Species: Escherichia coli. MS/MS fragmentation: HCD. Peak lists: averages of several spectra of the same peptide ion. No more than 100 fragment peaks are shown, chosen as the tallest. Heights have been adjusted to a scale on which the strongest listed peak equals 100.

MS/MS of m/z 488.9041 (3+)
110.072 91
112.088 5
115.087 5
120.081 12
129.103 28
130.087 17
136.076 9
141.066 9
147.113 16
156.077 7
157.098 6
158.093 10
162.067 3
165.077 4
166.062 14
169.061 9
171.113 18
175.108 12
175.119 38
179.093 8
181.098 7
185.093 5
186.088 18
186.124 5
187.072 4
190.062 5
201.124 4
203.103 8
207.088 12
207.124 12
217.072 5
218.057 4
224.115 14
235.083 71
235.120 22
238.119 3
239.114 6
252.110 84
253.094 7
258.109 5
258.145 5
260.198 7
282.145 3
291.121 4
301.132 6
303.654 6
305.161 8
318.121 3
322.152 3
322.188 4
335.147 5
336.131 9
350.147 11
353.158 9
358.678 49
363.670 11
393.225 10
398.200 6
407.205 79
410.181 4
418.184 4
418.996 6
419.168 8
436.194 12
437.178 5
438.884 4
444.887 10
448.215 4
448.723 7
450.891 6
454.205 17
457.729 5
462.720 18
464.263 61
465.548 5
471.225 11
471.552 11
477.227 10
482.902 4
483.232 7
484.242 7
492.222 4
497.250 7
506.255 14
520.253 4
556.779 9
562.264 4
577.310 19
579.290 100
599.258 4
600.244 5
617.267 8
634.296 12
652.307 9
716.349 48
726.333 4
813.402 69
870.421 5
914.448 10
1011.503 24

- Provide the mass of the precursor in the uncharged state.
  1463.690 Da, calculated as (m/z − 1.00728) × 3.

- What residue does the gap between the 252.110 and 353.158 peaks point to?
  The step is 101.048; threonine (T) has residue mass 101.048 and matches it.

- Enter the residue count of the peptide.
  A total of 13 residues.

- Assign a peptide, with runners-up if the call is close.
  1. NHTTPTPHDAAFR, probability 99%

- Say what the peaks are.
  H immonium at 110.072, R-NH3 immonium at 112.088, F immonium at 120.081, y1-NH3 at 158.093, TT-CO internal at 175.108, y1 at 175.119, TT-H2O internal at 185.093, DA internal at 187.072, TT internal at 203.103, PH-CO internal at 207.124, a2 at 224.115, b2-NH3 at 235.083, PH internal at 235.120, HT internal at 239.114, b2 at 252.110, HD internal at 253.094, DAA internal at 258.109, y2-NH3 at 305.161, y2 at 322.188, b3-H2O at 335.147, b3-NH3 at 336.131, PHD internal at 350.147, b3 at 353.158, y6++ at 358.678, y3 at 393.225, y7-H2O++ at 398.200, y7++ at 407.205, b4-H2O at 436.194, b4-NH3 at 437.178, y8-H2O++ at 448.723, y12+++ at 450.891, b4 at 454.205, y8++ at 457.729, y4 at 464.263, parent-H2O+++ at 482.902, parent-NH3+++ at 483.232, b9-H2O++ at 492.222, y9-H2O++ at 497.250, y9++ at 506.255, y10++ at 556.779, y5-NH3 at 562.264, y5 at 579.290, b6-H2O at 634.296, b6 at 652.307, y6 at 716.349, y7 at 813.402, y8 at 914.448, y9 at 1011.503